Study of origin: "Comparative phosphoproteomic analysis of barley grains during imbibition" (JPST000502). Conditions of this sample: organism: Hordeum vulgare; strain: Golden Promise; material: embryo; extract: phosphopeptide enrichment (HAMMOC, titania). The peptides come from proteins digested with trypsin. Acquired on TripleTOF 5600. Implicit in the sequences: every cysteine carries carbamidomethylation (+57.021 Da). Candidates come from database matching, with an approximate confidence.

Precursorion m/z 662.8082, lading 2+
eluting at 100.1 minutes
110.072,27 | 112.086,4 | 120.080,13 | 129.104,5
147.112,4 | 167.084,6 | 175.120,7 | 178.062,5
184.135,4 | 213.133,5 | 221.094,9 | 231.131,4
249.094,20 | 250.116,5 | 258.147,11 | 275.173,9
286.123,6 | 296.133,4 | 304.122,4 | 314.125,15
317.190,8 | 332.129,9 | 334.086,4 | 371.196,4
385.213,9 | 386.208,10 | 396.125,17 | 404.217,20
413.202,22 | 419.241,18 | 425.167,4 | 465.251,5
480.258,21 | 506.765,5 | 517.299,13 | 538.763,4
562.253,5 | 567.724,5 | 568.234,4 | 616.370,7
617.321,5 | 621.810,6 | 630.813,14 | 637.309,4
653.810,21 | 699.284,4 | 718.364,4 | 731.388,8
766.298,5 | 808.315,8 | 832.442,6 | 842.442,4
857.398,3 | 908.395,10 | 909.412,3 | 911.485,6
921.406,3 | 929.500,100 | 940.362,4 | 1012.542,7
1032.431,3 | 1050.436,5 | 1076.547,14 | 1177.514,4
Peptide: M(+15.99)TM(+15.99)PTDVIEQK
Conf.: 0.99
Elemental formula: C54H93N13O21S2
Precursor mass error: -2.4 ppm
Matched intensity: 58%
Backbone bonds with an ion: 9 of 10
Measured neutral mass: 1323.602 Da
Residues whose order the peaks leave open: M1-T2
Assigned peaks: 929.50 y_8, 413.20 internal PTDV, 653.81 precursor-H2O^2+, 404.22 y_3, 249.09 b_2, 396.13 b_3, 630.81 precursor-CH4SO^2+, 1076.55 y_9, 517.30 y_4, 258.15 y_2-NH3, 386.21 y_3-H2O, 275.17 y_2, 332.13 b_3-CH4SO, 221.09 a_2, 731.39 y_6, 808.32 b_7, 616.37 y_5, 832.44 y_7, 911.49 y_8-H2O, 129.10 y_1-H2O, 465.25 y_8^2+, 1050.44 b_9, 147.11 y_1, 371.20 internal IEQ, 538.76 y_9^2+, 921.41 b_8, 1032.43 b_9-H2O